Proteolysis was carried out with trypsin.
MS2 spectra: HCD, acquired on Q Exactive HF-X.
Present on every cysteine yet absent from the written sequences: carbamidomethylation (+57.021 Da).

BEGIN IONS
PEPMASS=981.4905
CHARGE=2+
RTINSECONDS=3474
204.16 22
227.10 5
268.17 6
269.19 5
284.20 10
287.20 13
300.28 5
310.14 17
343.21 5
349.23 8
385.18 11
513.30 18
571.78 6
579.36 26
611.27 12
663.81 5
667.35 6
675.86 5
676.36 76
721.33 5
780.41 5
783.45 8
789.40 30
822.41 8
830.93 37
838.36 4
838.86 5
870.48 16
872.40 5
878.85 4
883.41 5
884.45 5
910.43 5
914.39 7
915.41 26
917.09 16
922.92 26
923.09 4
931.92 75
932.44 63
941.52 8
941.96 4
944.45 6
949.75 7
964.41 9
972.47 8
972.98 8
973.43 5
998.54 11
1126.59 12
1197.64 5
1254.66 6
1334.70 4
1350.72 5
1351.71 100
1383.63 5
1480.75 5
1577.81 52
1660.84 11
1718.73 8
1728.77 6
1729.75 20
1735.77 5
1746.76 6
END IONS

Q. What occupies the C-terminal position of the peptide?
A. Arginine (R)

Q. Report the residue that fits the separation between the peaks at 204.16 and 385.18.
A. The gap amounts to 181.02; the matching residue is threonine (T) with phosphorylation at residue mass 181.01.

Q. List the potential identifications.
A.
1. AK[Label:2H(4)]T[Phospho]PEPGAQQSGFPTLSR[Label:13C(6)] (prob. 0.99)

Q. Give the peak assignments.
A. y13 = 1351.71, y13++ = 676.36, y15 = 1577.81, y16-H3PO4++ = 830.93, y15++ = 789.40, y5 = 579.36, b2 = 204.16, b5-H3PO4 = 513.30, y8 = 870.48, b3-H3PO4 = 287.20, y10 = 1126.59, b5 = 611.27, y9 = 998.54, y16-H3PO4 = 1660.84, b3 = 385.18, y7 = 783.45, p-NH3++ = 972.98, y2 = 268.17, y13-H2O++ = 667.35, y12 = 1254.66, y15-H2O++ = 780.41, y14 = 1480.75, internal PE = 227.10, b13 = 1383.63, y11 = 1197.64

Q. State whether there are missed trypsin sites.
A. Count: 0.